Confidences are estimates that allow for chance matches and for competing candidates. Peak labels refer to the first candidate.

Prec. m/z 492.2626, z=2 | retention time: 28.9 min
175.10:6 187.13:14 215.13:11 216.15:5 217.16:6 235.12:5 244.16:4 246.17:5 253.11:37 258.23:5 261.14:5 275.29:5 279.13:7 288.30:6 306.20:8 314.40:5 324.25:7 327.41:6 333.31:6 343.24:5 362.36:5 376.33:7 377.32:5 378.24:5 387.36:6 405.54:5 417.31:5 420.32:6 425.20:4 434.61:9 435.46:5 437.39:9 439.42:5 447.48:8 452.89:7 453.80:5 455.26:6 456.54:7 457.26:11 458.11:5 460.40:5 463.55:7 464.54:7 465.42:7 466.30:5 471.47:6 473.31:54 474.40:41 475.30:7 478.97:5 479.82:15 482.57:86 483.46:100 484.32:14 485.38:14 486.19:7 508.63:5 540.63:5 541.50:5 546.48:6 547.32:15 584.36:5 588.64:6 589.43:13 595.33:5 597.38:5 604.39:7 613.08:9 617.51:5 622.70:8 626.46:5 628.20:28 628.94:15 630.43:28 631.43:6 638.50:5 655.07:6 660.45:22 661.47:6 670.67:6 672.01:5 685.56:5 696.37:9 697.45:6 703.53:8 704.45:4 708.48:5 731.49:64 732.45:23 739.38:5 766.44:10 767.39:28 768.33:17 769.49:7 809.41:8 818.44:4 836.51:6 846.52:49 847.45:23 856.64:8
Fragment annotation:
y1	175.10
b2-H2O	235.12
b2	253.11
y2	288.30
b3-H2O	306.20
b3	324.25
y3	387.36
b4	437.39
p-H2O 2+	483.46
y4	547.32
b5	597.38
y5	660.45
y5 isotope	661.47
b6	696.37
y6	731.49
y6 isotope	732.45
b7	809.41
y7	846.52
y7 isotope	847.45
Top candidate: HDALC(+57.02)VIR (near certain, 99%)
PTMs: carbamidomethylation on C5; Theoretical neutral mass: 982.5018 Da; Error: +9.0 ppm; Share of listed intensity explained: 34%; Cleavages seen: 7 of 7; Measured neutral mass: 982.511 Da; Termini: one end was not made by the enzyme; Order not shown by the fragments: none

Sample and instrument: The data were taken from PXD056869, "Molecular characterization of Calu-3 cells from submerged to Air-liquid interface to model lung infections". The material is from Homo sapiens. Sample details: strain: Calu-3; material: lung epithelial cells. Digestion protease: trypsin. MS instrument: LTQ Orbitrap Velos | fragmentation: CID. Fragment masses are of low resolution, good to about 0.5 m/z.